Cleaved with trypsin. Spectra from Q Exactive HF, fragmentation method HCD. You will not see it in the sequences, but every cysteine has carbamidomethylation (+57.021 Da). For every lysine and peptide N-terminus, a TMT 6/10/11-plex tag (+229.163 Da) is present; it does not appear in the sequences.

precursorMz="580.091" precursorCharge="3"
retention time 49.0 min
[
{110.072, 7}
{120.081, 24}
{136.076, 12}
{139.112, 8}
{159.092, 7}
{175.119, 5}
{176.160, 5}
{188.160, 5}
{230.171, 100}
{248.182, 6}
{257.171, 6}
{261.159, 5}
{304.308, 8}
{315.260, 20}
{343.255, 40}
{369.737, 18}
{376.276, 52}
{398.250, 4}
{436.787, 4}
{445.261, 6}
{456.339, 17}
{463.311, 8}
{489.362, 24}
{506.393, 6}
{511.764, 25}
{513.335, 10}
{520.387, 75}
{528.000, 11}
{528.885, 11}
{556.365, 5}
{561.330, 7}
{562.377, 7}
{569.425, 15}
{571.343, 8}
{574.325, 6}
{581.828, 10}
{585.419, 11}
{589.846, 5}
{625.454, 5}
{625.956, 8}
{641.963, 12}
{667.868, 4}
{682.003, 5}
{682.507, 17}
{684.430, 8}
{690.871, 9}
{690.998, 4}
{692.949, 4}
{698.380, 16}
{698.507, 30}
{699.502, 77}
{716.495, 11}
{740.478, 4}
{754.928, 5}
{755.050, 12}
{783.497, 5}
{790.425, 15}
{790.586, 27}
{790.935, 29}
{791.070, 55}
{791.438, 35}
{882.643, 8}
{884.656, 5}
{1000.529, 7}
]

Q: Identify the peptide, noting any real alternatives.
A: IILLKPIIK (almost certain)

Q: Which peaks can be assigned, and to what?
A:
230.171  tag ion
315.260  a1
343.255  b1
376.276  y1
456.339  b2
489.362  y2
520.387  b5(2+)
528.885  y5(2+)
569.425  b3
585.419  y6(2+)
625.454  b7(2+)
641.963  y7(2+)
682.003  b8(2+)
682.507  b4
698.507  y8(2+)
699.502  y4

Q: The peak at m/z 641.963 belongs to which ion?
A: m/z 641.963 corresponds to y7(2+), i.e. the last 7 residues (LLKPIIK), charge 2+.

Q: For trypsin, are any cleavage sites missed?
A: None.